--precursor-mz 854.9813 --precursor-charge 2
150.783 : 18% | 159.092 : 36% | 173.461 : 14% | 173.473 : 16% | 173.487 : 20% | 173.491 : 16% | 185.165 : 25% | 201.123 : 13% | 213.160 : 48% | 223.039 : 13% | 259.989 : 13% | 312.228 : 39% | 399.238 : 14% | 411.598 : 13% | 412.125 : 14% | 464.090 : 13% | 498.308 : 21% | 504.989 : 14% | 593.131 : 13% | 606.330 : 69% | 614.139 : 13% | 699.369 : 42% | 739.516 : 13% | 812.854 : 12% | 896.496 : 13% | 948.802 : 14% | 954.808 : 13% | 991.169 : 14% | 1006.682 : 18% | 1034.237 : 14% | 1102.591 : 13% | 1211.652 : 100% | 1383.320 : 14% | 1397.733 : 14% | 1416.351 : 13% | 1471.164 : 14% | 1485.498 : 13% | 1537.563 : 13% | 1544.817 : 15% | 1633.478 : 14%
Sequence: VLVWPWNNQAQLLK
Match confidence: about even
Alternatives: none in contention
Ions assigned: 159.092 is Imm-W; 185.165 is a2+; 213.160 is b2+; 312.228 is b3+; 399.238 is internal LVW; 498.308 is b4+; 606.330 is y10++; 699.369 is y11++; 1211.652 is y10+; 1397.733 is y11+

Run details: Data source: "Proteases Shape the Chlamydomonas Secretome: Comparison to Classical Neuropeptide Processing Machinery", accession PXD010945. Material from Chlamydomonas reinhardtii was analysed. Conditions of this sample: material: soluble secretome of mating gametes; extract: SDS-PAGE gel slice, tryptic digest. Enzyme used for proteolysis: trypsin. The instrument in this experiment was Orbitrap Fusion.